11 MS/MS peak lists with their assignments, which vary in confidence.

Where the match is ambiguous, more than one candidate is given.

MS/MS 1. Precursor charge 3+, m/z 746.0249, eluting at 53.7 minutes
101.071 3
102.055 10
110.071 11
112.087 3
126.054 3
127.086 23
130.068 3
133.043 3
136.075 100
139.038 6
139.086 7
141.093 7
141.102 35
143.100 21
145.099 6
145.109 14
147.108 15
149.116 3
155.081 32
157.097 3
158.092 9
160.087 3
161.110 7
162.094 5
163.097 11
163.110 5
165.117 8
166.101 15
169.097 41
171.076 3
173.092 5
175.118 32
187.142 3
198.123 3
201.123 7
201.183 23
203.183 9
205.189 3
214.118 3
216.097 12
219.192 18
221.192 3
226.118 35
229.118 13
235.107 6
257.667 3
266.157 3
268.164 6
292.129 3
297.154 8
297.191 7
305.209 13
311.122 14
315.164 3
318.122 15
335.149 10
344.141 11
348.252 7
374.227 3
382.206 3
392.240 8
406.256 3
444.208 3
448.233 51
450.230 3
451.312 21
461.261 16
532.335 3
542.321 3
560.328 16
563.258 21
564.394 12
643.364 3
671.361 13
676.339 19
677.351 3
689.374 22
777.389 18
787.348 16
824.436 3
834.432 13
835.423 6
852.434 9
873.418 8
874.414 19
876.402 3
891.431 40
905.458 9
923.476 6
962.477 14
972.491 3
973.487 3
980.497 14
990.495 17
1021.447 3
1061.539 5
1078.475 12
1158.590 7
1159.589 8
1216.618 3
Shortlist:
  [iTRAQ8plex]-SS[Phospho]VEYAGPAVNTIDLC[Carbamidomethyl]R (95%)
Intensity explained: 67%
Cleavages seen: 13 of 16
Peak annotations: 102.055: imm E; 112.087: imm R-NH3; 127.086: int(GP-CO); 133.043: imm C(cam); 136.075: imm Y; 141.102: int(PA-CO); 155.081: int(GP); 158.092: y1-NH3; 169.097: int(PA); 175.118: y1; 201.123: int(VE-CO); 214.118: int(VN); 216.097: int(NT); 226.118: int(AGP); 229.118: int(VE); 235.107: int(YA); 268.164: int(PAV); 292.129: int(YAG); 297.154: int(AGPA); 305.209: cleaved tag; 315.164: int(VNT); 318.122: y2-NH3; 335.149: y2; 382.206: int(PAVN); 392.240: b1; 444.208: int(NTID); 448.233: y3; 461.261: b2-H3PO4; 560.328: b3-H3PO4; 563.258: y4; 676.339: y5; 689.374: b4-H3PO4; 777.389: y6; 787.348: b4; 852.434: b5-H3PO4; 873.418: y7-H2O; 874.414: y7-NH3; 891.431: y7; 923.476: b6-H3PO4; 972.491: y8-H2O; 973.487: y8-NH3; 980.497: b7-H3PO4; 990.495: y8; 1021.447: b6; 1061.539: y9; 1078.475: b7; 1158.590: y10; 1159.589: y10 13C

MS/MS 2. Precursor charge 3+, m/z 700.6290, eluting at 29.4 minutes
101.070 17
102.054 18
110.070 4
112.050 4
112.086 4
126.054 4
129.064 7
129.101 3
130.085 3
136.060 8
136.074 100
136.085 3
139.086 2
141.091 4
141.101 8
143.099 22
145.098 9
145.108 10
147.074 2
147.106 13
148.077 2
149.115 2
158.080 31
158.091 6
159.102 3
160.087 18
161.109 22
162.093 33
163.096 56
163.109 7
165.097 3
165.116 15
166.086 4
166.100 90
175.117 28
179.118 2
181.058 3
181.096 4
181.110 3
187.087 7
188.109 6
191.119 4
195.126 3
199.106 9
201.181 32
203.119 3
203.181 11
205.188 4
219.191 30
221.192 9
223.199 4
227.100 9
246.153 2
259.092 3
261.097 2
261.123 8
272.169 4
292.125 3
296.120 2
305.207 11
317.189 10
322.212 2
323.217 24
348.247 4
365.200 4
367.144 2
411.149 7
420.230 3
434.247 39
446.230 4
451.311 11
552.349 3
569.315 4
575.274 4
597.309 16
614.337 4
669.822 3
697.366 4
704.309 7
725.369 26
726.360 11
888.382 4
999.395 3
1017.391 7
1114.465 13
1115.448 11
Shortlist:
  [iTRAQ8plex]-EYQYPES[Phospho]DEEEAAR (60%)
  [iTRAQ8plex]-EYQY[Phospho]PESDEEEAAR (35%)
Peak annotations, assuming the first: 101.070: imm Q; 102.054: imm E; 112.086: imm R-NH3; 136.074: imm Y; 158.091: y1-NH3; 159.102: y3^2; 175.117: y1; 246.153: y2; 305.207: cleaved tag; 317.189: y3; 434.247: b1; 446.230: y4; 569.315: a2; 575.274: y5; 597.309: b2; 697.366: a3; 704.309: y6; 725.369: b3; 1017.391: y9-H3PO4; 1114.465: y10-H3PO4

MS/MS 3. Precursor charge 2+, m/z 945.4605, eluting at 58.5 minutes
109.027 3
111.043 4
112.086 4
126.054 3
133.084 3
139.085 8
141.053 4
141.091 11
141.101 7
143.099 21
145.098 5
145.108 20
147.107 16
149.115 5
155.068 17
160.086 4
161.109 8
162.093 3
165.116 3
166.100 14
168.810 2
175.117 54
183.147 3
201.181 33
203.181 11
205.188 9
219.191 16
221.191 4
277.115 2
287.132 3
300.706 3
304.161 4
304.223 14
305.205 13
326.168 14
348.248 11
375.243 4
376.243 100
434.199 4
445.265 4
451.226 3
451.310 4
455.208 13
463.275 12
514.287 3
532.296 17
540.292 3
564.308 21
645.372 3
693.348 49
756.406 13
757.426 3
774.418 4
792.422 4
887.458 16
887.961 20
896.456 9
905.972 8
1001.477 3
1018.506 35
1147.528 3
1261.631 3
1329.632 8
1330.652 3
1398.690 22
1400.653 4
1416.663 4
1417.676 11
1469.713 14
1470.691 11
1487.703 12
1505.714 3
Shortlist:
  [iTRAQ8plex]-ASS[Phospho]LEPLDELFER (99%)
Intensity explained: 46%
Cleavages seen: 8 of 12
Peak annotations: 112.086: imm R-NH3; 175.117: y1; 287.132: y2-NH3; 304.161: y2; 326.168: int(PLD); 348.248: a1; 376.243: b1; 434.199: y3-NH3; 445.265: b2-H2O; 451.226: y3; 455.208: int(EPLD); 463.275: b2; 532.296: b3-H3PO4; 564.308: y4; 645.372: b4-H3PO4; 693.348: y5; 774.418: b5-H3PO4; 896.456: precursor-H3PO4^2; 1001.477: y8-NH3; 1018.506: y8; 1416.663: y12-H3PO4

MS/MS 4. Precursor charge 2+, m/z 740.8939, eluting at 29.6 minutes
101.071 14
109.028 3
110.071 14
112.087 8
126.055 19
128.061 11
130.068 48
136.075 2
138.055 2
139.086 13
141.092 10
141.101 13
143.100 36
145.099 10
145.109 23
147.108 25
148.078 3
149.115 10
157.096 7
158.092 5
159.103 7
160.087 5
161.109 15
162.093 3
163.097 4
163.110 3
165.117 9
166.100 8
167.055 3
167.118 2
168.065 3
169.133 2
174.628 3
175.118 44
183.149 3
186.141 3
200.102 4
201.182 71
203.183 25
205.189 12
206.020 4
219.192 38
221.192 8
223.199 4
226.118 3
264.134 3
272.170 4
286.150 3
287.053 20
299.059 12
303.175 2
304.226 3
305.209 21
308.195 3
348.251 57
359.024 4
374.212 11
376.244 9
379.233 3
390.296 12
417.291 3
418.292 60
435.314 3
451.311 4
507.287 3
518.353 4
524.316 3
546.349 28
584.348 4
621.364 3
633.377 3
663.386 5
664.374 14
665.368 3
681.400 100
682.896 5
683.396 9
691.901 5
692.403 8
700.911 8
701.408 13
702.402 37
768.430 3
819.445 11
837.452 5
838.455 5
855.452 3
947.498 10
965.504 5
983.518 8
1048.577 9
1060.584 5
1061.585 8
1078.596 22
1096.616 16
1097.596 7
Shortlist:
  [iTRAQ8plex]-LQSS[Phospho]PPIAQR (70%)
  [iTRAQ8plex]-LQS[Phospho]SPPIAQR (30%)
Peak annotations, assuming the first: 101.071: imm Q; 112.087: imm R-NH3; 158.092: y1-NH3; 175.118: y1; 286.150: y2-NH3; 303.175: y2; 305.209: cleaved tag; 308.195: int(PPI); 374.212: y3; 379.233: int(PPIA); 390.296: a1; 418.292: b1; 507.287: int(PPIAQ); 518.353: a2; 546.349: b2; 584.348: y5; 633.377: b3; 664.374: y6-NH3; 681.400: y6; 691.901: precursor-H3PO4^2; 702.402: b4-H3PO4; 837.452: y8-H3PO4; 838.455: y8-H3PO4 13C; 965.504: y9-H3PO4

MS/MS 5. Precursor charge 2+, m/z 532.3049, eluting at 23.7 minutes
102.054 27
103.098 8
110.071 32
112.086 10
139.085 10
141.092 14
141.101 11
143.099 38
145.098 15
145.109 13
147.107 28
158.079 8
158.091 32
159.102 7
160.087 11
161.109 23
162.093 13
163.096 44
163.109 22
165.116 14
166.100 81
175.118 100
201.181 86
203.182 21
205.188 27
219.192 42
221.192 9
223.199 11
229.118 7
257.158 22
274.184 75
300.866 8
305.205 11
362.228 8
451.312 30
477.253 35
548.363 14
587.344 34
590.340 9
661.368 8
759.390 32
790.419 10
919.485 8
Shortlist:
  [iTRAQ8plex]-GDLAEVR (98%)
Intensity explained: 35%
Cleavages seen: 6 of 6
Peak annotations: 102.054: imm E; 112.086: imm R-NH3; 158.091: y1-NH3; 175.118: y1; 229.118: y4-NH3^2; 257.158: y2-NH3; 274.184: y2; 362.228: b1; 477.253: b2; 587.344: y5; 590.340: b3; 661.368: b4; 790.419: b5

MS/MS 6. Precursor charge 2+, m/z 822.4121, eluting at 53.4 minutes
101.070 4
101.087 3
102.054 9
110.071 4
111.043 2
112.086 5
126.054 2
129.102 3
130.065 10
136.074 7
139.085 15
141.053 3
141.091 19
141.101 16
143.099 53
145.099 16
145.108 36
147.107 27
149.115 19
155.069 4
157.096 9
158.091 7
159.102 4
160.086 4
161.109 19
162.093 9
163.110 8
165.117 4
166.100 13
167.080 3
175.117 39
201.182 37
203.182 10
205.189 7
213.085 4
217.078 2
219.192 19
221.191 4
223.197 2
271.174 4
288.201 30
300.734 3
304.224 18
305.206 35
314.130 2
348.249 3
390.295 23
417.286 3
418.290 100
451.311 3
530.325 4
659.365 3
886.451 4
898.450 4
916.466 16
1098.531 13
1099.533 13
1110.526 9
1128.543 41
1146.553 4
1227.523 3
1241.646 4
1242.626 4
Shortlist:
  [iTRAQ8plex]-IPDT[Phospho]SSELELR (40%)
  [iTRAQ8plex]-IPDTS[Phospho]SELELR (35%)
  [iTRAQ8plex]-IPDTSS[Phospho]ELELR (20%)
Peak annotations, assuming the first: 102.054: imm E; 112.086: imm R-NH3; 158.091: y1-NH3; 175.117: y1; 271.174: y2-NH3; 288.201: y2; 390.295: a1; 418.290: b1; 530.325: y4; 659.365: y5; 916.466: y8-H3PO4; 1128.543: y10-H3PO4

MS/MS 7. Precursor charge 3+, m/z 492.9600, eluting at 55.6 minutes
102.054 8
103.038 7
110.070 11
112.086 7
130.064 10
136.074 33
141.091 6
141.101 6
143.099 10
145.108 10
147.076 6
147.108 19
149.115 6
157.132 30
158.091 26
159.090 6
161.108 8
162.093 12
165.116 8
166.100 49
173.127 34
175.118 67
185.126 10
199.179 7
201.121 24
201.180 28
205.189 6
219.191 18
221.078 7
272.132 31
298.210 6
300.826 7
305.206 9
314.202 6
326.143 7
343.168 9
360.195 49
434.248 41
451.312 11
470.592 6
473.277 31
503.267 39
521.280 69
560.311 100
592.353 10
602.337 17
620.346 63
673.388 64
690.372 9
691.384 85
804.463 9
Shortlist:
  [iTRAQ8plex]-ESVAILSLANR (99%)
Intensity explained: 73%
Cleavages seen: 9 of 10
Peak annotations: 102.054: imm E; 112.086: imm R-NH3; 157.132: int(AI-CO); 158.091: y1-NH3; 173.127: int(LS-CO); 175.118: y1; 185.126: int(AI); 201.121: int(LS); 272.132: y2-NH3; 298.210: int(AIL); 305.206: cleaved tag; 314.202: int(ILS); 343.168: y3-NH3; 360.195: y3; 434.248: b1; 473.277: y4; 503.267: b2-H2O; 521.280: b2; 560.311: y5; 592.353: a3; 602.337: b3-H2O; 620.346: b3; 673.388: y6; 691.384: b4; 804.463: b5

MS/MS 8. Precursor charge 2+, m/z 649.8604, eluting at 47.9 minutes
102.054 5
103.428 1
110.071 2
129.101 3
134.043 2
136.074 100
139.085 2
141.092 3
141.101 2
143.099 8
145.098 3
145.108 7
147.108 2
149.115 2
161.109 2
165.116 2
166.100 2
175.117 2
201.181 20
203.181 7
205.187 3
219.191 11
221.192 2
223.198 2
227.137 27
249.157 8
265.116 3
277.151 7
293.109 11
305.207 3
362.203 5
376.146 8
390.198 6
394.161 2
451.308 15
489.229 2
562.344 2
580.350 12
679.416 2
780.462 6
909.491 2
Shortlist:
  [Acetyl]-ALYETVEK[iTRAQ8plex] (99%)
Intensity explained: 67%
Cleavages seen: 6 of 7
Peak annotations: 102.054: imm E; 136.074: imm Y; 227.137: b2; 249.157: int(LY-CO); 265.116: int(YE-CO); 277.151: int(LY); 293.109: int(YE); 305.207: cleaved tag; 362.203: a3; 390.198: b3; 451.308: y1; 562.344: y2-H2O; 580.350: y2; 679.416: y3; 780.462: y4

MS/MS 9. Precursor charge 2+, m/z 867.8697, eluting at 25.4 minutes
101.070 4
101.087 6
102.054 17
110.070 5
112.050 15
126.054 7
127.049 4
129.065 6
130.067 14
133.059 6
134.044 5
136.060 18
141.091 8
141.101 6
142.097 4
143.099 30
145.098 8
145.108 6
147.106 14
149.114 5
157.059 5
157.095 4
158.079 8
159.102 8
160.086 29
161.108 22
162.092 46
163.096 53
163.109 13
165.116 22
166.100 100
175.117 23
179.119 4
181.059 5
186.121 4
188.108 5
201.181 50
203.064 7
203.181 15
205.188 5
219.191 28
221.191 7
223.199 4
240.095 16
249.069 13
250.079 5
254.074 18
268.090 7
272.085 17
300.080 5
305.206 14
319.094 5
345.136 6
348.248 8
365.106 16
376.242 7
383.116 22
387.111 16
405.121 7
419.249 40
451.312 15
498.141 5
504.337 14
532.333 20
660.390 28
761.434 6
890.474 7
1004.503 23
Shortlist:
  [iTRAQ8plex]-NLQTENVES[Phospho]SDD (65%)
  [iTRAQ8plex]-NLQTENVESS[Phospho]DD (25%)
Peak annotations, assuming the first: 101.070: imm Q; 102.054: imm E; 134.044: y1; 249.069: y2; 405.121: y4-H3PO4; 419.249: b1; 504.337: a2; 532.333: b2; 660.390: b3; 761.434: b4; 890.474: b5; 1004.503: b6

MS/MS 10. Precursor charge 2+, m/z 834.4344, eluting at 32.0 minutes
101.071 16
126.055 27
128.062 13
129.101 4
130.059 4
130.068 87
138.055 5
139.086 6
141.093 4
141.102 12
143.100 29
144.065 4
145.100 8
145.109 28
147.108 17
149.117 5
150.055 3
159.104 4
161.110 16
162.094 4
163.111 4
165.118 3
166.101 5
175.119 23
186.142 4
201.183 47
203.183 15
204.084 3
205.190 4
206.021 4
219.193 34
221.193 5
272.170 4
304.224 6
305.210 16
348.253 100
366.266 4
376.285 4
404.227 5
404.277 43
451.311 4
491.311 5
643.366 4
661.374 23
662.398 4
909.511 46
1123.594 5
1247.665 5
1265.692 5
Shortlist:
  [iTRAQ8plex]-VSTS[Phospho]PPPTIAASR (75%)
  [iTRAQ8plex]-VST[Phospho]SPPPTIAASR (10%)
Peak annotations, assuming the first: 175.119: y1; 305.210: cleaved tag; 376.285: a1; 404.227: y4; 404.277: b1; 491.311: b2; 661.374: b4-H3PO4; 909.511: y9

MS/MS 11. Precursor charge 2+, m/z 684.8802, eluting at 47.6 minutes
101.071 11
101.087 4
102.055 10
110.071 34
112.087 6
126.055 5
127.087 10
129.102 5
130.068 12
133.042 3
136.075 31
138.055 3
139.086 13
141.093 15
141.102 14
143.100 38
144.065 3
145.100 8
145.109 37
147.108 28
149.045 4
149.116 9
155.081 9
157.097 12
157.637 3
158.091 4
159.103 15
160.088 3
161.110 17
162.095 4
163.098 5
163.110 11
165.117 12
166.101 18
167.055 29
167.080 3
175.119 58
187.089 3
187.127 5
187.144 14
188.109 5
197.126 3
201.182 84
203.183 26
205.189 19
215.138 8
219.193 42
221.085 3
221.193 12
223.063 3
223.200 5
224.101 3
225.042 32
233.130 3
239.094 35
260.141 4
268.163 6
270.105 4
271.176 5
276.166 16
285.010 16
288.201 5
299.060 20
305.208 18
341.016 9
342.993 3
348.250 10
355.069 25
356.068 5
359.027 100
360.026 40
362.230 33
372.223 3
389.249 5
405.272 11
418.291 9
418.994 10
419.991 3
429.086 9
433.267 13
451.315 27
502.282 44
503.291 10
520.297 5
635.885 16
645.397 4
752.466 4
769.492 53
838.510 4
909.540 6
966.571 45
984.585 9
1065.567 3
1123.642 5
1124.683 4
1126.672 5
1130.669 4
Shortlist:
  [iTRAQ8plex]-GAS[Phospho]PGIITLR (99%)
Intensity explained: 20%
Cleavages seen: 6 of 9
Peak annotations: 112.087: imm R-NH3; 158.091: y1-NH3; 175.119: y1; 271.176: y2-NH3; 288.201: y2; 305.208: cleaved tag; 362.230: b1; 372.223: y3-NH3; 389.249: y3; 405.272: a2; 433.267: b2; 502.282: b3-H3PO4; 635.885: precursor-H3PO4^2; 752.466: y7-NH3; 769.492: y7; 838.510: y8-H3PO4; 909.540: y9-H3PO4

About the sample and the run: Taxonomy: Drosophila melanogaster. The sample: material: male reproductive system (testis, accessory gland, ejaculatory duct, ejaculatory bulb); extract: TiO2 phosphopeptide enrichment; mixed conditions: Wolbachia wMel-infected and uninfected males, 3 replicates each. For digestion, trypsin was used. MS2 spectra: HCD, acquired on Q Exactive HF.